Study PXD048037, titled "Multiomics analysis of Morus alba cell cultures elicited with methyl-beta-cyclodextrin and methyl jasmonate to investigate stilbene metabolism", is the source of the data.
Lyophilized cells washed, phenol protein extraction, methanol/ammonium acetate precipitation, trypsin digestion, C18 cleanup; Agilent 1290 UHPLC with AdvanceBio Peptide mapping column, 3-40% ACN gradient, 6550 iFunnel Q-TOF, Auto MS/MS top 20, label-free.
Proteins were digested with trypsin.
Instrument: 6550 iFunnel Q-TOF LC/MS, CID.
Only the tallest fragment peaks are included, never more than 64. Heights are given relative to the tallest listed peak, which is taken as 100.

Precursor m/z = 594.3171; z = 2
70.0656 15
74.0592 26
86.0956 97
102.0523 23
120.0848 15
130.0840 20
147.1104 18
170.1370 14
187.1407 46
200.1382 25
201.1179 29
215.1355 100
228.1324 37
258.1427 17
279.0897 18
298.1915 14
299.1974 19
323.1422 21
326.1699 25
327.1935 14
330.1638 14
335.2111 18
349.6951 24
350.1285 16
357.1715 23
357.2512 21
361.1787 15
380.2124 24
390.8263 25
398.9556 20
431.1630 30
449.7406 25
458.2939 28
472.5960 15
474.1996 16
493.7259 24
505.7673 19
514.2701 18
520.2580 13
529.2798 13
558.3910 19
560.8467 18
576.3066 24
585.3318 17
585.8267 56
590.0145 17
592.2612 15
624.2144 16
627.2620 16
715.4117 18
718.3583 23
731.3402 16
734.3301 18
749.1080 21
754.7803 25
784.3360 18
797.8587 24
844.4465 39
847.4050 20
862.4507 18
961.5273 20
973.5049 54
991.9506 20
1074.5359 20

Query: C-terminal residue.
That is lysine (K).

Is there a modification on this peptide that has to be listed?
None.

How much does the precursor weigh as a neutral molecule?
Applying (m/z − 1.00728) × 2 yields 1186.620 Da.

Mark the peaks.
70.0656 Imm-P, 74.0592 Imm-T, 86.0956 Imm-L/I, 130.0840 y1-NH3, 147.1104 y1, 187.1407 a2, 215.1355 b2, 326.1699 b3-H2O, 349.6951 y6-NH3²⁺, 357.2512 y3, 458.2939 y4, 715.4117 y6, 844.4465 y7, 973.5049 y8, 1074.5359 y9

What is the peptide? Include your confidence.
LTEEWATPLK [99%]

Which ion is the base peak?
The ion b2 gives the peak at m/z 215.1355; it corresponds to the first 2 residues (LT), charge 1+.

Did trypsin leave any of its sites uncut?
No site was missed.